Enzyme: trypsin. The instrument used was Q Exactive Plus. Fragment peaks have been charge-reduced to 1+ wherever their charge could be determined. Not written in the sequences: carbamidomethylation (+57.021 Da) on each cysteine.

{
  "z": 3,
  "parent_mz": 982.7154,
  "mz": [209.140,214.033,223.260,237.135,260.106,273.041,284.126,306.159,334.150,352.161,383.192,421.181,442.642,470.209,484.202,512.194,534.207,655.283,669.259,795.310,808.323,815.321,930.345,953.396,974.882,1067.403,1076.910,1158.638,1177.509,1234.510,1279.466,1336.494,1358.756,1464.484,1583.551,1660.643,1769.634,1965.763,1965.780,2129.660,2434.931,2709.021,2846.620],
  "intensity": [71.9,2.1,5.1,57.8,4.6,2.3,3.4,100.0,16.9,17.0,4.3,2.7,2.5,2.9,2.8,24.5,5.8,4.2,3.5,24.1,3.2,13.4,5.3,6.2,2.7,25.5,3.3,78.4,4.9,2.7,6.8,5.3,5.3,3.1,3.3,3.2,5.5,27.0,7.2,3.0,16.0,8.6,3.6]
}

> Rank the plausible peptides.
{"HVDCPGEWPVGESCGPDHDCSFDMR": "99%"}

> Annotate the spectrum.
209.140 is a2; 237.135 is b2; 284.126 is int(PGE); 306.159 is y2; 334.150 is b3-H2O; 352.161 is b3; 383.192 is int(PVGE); 421.181 is y3; 512.194 is b4; 534.207 is y8^2; 655.283 is y5; 795.310 is b7; 815.321 is y6; 930.345 is y7; 974.882 is y17-NH3^2; 1067.403 is y8; 1177.509 is b10; 1234.510 is b11; 1279.466 is y10; 1336.494 is y11; 1583.551 is y13; 1769.634 is y15; 1965.763 is y17; 2434.931 is y21

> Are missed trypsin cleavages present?
There are none.

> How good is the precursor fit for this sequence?
Expected m/z 982.7160; deviation -0.6 ppm.